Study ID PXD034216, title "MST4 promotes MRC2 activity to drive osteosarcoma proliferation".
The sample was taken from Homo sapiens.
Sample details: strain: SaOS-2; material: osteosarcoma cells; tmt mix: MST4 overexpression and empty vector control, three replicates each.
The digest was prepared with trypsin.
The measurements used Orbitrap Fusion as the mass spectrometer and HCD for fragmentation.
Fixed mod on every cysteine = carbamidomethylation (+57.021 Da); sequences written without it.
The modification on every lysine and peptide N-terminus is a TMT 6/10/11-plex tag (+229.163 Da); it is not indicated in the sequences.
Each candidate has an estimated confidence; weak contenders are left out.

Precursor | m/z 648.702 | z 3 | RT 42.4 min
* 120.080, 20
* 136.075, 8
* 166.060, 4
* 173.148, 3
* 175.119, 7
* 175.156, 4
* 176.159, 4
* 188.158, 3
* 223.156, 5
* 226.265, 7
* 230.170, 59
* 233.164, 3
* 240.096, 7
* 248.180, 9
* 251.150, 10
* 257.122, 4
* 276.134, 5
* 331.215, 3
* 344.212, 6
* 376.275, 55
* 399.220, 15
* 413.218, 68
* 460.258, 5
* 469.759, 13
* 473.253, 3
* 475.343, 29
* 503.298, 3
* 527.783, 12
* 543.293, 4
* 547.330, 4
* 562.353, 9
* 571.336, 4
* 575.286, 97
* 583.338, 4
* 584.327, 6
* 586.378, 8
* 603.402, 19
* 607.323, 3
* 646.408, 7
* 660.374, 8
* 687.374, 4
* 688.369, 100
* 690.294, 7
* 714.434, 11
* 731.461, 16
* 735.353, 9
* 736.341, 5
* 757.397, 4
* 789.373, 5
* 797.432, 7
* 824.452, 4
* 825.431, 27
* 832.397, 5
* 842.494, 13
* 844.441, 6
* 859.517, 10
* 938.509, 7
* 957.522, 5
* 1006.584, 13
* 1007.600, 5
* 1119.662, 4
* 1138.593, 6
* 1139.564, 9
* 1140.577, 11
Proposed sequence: TEDIHLFQQQVK
Est. probability: 99%
Competing matches: nothing close
Backbone bonds with an ion: 11 of 11
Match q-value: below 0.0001
Organism: Homo sapiens
Neutral mass: 1943.084 Da
Fragment matches: 120.080 = immonium F; 223.156 = internal-IH-CO; 230.170 = whole tag; 251.150 = internal-IH; 257.122 = internal-QQ; 276.134 = internal-FQ; 331.215 = b1; 376.275 = y1; 413.218 = b5 2+; 460.258 = b2; 469.759 = b6 2+; 475.343 = y2; 543.293 = b7 2+; 575.286 = b3; 586.378 = y3-NH3; 603.402 = y3; 607.323 = b8 2+; 660.374 = a4; 688.369 = b4; 714.434 = y4-NH3; 731.461 = y4; 797.432 = a5; 825.431 = b5; 842.494 = y5-NH3; 859.517 = y5; 938.509 = b6; 1006.584 = y6; 1119.662 = y7